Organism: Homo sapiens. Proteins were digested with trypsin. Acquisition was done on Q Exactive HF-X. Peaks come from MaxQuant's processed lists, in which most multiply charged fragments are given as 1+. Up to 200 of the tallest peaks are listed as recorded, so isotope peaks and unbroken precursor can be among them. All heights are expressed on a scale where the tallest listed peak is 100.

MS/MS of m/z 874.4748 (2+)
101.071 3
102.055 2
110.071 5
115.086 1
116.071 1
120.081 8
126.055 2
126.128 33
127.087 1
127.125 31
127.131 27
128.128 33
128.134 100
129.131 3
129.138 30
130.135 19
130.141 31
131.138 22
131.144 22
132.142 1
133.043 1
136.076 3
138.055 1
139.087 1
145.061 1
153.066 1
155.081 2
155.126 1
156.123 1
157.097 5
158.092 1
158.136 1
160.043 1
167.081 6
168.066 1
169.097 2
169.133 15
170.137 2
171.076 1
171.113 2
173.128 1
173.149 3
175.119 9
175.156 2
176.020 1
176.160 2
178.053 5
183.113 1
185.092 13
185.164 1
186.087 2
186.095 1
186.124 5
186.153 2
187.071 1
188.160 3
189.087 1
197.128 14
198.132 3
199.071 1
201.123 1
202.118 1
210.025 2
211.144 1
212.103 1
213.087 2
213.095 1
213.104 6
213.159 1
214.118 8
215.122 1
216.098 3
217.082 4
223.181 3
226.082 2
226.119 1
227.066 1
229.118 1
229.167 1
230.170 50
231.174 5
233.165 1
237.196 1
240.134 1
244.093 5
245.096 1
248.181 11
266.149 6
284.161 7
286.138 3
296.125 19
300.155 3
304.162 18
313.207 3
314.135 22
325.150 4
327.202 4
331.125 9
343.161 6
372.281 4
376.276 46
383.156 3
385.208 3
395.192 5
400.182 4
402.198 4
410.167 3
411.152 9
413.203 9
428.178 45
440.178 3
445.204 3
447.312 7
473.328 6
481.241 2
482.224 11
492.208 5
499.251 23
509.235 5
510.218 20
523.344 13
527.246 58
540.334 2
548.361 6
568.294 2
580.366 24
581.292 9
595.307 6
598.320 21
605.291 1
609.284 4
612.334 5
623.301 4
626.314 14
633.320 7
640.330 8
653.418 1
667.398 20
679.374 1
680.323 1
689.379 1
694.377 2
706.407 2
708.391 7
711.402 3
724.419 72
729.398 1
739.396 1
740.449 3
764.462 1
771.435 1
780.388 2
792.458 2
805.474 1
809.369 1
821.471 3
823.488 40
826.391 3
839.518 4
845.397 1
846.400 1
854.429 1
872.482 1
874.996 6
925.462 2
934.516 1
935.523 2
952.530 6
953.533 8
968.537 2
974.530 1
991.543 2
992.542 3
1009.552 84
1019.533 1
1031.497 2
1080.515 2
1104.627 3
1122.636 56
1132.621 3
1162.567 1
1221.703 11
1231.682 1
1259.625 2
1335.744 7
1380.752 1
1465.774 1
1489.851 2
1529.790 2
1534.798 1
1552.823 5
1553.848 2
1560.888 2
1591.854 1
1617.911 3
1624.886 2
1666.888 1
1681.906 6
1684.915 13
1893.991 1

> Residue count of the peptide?
Length: 15 residues.

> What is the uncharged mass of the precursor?
Multiplying (m/z − 1.00728) by 2 gives a neutral mass of 1746.935 Da.

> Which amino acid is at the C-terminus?
K, that is, lysine.

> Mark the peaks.
376.276 → y1
523.344 → y2
580.366 → y3
667.398 → y4
724.419 → y5
823.488 → y6
952.530 → y7
1009.552 → y8
1122.636 → y9
1221.703 → y10
1335.744 → y11
197.128 → b2
284.161 → b3
413.203 → b4
527.246 → b5
626.314 → b6
739.396 → b7
925.462 → b9
706.407 → y5-H2O
805.474 → y6-H2O
934.516 → y7-H2O
991.543 → y8-H2O
1104.627 → y9-H2O
1534.798 → y13-NH3
266.149 → b3-H2O
395.192 → b4-H2O
509.235 → b5-H2O
510.218 → b5-NH3
609.284 → b6-NH3
169.133 → a2
385.208 → a4
499.251 → a5
598.320 → a6
711.402 → a7
145.061 → int. GS
157.097 → int. VG
167.081 → int. PS-H2O
171.113 → int. LG
185.092 → int. PS
185.164 → int. VL-CO
186.124 → int. NV-CO
187.071 → int. GE
189.087 → int. SE-CO
199.071 → int. SE-H2O
201.123 → int. EV-CO
213.159 → int. VL
214.118 → int. NV
216.098 → int. EN-CO
217.082 → int. SE
226.082 → int. EN-H2O
229.118 → int. EV
244.093 → int. EN
286.138 → int. GEV
296.125 → int. PSE-H2O
300.155 → int. LGE
314.135 → int. PSE
325.150 → int. ENV-H2O
327.202 → int. NVL
331.125 → int. SEN
343.161 → int. ENV
428.178 → int. PSEN
640.330 → int. PSENVL
102.055 → imm(E)
120.081 → imm(F)
230.170 → cleaved tag
126.128 → reporter
127.125 → reporter
127.131 → reporter
128.128 → reporter
128.134 → reporter
129.131 → reporter
129.138 → reporter
130.135 → reporter
130.141 → reporter
131.138 → reporter
131.144 → reporter
132.142 → reporter iso1
170.137 → a2 iso1
186.095 → int. PS iso1
198.132 → b2 iso1
215.122 → int. NV iso1
231.174 → cleaved tag iso1
245.096 → int. EN iso1
953.533 → y7 iso1

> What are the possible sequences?
VPSENVLGEVGSGFK[TMT6plex]
ID confidence: confident

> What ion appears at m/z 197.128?
The ion b2 gives the peak at m/z 197.128; it corresponds to the first 2 residues (VP), charge 1+.